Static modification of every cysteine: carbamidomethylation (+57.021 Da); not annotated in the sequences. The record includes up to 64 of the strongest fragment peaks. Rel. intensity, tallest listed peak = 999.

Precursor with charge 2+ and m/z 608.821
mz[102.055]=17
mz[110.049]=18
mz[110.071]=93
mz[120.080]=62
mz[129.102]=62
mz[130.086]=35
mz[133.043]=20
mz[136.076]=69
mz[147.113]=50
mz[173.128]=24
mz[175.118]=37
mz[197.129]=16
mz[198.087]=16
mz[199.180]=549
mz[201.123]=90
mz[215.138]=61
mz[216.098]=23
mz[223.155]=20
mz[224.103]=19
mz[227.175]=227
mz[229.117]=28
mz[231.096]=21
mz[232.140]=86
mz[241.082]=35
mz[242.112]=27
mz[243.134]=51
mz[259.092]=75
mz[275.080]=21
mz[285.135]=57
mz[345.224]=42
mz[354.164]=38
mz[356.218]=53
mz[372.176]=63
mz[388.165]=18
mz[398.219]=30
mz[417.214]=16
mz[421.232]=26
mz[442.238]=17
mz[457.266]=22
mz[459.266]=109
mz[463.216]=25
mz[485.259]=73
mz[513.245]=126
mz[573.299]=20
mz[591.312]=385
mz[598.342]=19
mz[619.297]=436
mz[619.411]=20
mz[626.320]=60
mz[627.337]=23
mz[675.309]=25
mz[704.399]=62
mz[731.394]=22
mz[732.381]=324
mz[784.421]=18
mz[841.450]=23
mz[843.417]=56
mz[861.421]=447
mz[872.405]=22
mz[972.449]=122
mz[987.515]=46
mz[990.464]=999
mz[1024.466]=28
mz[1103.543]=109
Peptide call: LLEEICNLGR (99%)
Elemental formula: C51H89N15O17S
Explained intensity: 71%
Cleavages seen: 9 of 9
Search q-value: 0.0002
Neutral mass: 1215.627 Da
Order taken from the database: none
Assignments: y(1) 175.118; y(2) 232.140; y(3) 345.224; y(4) 459.266; y(5) 619.297; y(6) 732.381; y(7) 861.421; y(8) 990.464; y(9) 1103.543; b(2) 227.175; b(3) 356.218; b(4) 485.259; b(5) 598.342; y(4)-17 442.238; y(7)-18 843.417; y(8)-18 972.449; a(2) 199.180; a(4) 457.266; internal-LE-28 215.138; internal-EE-28 231.096; internal-EE-18 241.082; internal-LE 243.134; internal-EE 259.092; internal-CN 275.080; internal-LEE-18 354.164; internal-LEE 372.176; internal-ICN 388.165; immonium E 102.055; immonium C(cam) 133.043

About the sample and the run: Cleavage enzyme: trypsin. MS instrument: Orbitrap Fusion Lumos.